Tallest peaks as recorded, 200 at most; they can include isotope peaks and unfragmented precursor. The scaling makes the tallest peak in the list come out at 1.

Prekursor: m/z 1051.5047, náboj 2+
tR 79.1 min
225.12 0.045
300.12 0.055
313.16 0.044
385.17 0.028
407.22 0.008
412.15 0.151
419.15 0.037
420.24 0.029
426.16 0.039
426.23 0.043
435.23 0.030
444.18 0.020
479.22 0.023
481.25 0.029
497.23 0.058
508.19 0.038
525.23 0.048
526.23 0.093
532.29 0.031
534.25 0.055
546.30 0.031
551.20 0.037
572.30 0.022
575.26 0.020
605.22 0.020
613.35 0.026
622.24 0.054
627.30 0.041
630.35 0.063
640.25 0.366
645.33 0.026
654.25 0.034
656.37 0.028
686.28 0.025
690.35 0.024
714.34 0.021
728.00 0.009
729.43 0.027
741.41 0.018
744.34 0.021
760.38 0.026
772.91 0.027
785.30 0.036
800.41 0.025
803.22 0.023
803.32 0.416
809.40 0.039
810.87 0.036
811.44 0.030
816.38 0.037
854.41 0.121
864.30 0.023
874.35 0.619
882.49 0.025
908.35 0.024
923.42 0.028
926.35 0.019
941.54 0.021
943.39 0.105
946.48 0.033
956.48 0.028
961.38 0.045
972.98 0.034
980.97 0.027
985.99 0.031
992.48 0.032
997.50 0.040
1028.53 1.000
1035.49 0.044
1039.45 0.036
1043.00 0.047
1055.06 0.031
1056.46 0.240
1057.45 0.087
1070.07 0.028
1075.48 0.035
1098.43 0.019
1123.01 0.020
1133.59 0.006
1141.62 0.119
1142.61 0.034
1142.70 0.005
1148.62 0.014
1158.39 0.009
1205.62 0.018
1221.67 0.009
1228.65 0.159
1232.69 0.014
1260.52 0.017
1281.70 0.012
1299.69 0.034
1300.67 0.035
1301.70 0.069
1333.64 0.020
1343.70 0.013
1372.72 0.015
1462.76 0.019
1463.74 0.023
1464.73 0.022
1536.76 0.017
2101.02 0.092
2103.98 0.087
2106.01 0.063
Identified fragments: {"630.35": "y5", "729.43": "y6", "1028.53": "y9", "1141.62": "y10", "1228.65": "y11", "1299.69": "y12", "1462.76": "y13", "412.15": "b4", "525.23": "b5", "640.25": "b6", "803.32": "b7", "874.35": "b8", "961.38": "b9", "1281.70": "y12-H2O", "508.19": "b5-NH3", "622.24": "b6-H2O", "785.30": "b7-H2O", "943.39": "b9-H2O", "1056.46": "b10-H2O", "1043.00": "precursor-NH3²⁺", "435.23": "int. YASL", "627.30": "int. PDSVVE"}
Hits:
1. (pyro)-QANDLDYASLPDSVVEQVR	99%
Mods: cyclisation to pyroglutamate on the N-terminus
Elemental formula: C90H140N24O34
Theoretical neutral mass: 2100.9964 Da
Protein match: Phosphate-binding protein PstS (pstS, P0AG82)
Taxon: Escherichia coli
Order taken from the database: Q1-D4, P11-S13, V15-R19

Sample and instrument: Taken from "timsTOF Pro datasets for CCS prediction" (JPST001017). Organism(s): Escherichia coli. Tryptic digest of Escherichia coli proteins was fractionated by strong cation exchange (SCX) StageTips and measured on a trapped ion mobility instrument. The data serve to test a model that predicts peptide collision cross section (CCS) values. Sample conditions: run type: fraction series; extract: tryptic digest, SCX StageTip fractionation; fraction: SCX fraction 2. The peptides come from proteins digested with trypsin. The measurements were made on timsTOF Pro.